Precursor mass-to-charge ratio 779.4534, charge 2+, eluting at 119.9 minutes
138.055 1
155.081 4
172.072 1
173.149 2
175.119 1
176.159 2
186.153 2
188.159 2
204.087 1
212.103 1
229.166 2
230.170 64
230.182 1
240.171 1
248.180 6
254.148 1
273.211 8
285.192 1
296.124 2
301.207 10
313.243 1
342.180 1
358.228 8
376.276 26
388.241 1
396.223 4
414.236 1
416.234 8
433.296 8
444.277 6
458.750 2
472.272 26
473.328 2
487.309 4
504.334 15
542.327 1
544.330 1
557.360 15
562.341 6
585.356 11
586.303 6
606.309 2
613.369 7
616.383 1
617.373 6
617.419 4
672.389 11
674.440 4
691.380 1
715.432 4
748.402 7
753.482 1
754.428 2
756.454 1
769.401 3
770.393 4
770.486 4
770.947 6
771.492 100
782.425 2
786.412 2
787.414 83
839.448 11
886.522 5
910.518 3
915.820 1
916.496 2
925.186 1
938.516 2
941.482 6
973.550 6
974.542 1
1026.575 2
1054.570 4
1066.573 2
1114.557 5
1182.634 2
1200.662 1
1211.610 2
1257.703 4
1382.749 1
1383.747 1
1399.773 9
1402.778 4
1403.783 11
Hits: {"[+229.1629]-AGNISDPGLQK[+229.1629]": 0.99}
PTMs: a TMT 6/10/11-plex tag on the N-terminus and a TMT 6/10/11-plex tag on K11 | Calculated mass: 1556.8928 Da | Mass error: -0.4 ppm | Intensity explained: 73% | Backbone bonds with an ion: 10 of 10 | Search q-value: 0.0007 | Neutral mass: 1556.892 Da | Cleavage: one end was not made by the enzyme
Annotation: 155.081 is internal-PG | 172.072 is internal-GN | 230.170 is cleaved tag | 273.211 is a1 | 301.207 is b1 | 358.228 is b2 | 376.276 is y1 | 396.223 is internal-PGLQ | 444.277 is a3 | 472.272 is b3 | 487.309 is y2-NH3 | 504.334 is y2 | 557.360 is a4 | 585.356 is b4 | 617.419 is y3 | 672.389 is b5 | 674.440 is y4 | 769.401 is b6-H2O | 770.393 is b6-NH3 | 770.947 is parent-NH3^2 | 771.492 is y5 | 787.414 is b6 | 886.522 is y6 | 941.482 is b8 | 973.550 is y7 | 1026.575 is a9 | 1054.570 is b9 | 1182.634 is b10 | 1257.703 is y10

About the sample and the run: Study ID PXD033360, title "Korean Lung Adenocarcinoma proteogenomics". The biological material was derived from Homo sapiens. The sample: material: lung tissue; clinical group: never-smoker lung adenocarcinoma without EGFR or ALK alteration; extract: tryptic peptides, high-pH reversed-phase fraction, global proteome; fraction: 17. Digestion enzyme: trypsin. Which instrument and fragmentation? Q Exactive and HCD.